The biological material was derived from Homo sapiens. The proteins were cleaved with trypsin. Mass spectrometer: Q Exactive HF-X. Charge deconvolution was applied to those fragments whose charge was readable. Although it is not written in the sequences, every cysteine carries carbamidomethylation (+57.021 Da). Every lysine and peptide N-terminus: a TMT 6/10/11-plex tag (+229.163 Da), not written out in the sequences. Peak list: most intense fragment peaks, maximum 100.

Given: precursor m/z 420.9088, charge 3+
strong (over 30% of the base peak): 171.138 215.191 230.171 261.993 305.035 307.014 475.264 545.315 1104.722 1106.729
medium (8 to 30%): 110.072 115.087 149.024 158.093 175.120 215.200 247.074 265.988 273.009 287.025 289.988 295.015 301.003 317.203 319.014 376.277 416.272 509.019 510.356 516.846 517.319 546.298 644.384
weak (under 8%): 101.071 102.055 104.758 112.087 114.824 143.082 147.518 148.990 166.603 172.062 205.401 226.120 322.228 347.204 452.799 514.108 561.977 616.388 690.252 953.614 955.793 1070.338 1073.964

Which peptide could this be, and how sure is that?
  SVEVAAGATAR - 99%

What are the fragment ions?
immonium E	102.06
immonium R-NH3	112.09
y1-NH3	158.09
y1	175.12
whole tag	230.17
b1	317.20
y3	347.20
b2	416.27
y5	475.26
a3	517.32
b3	545.32
y6	546.30
a4	616.39
b4	644.38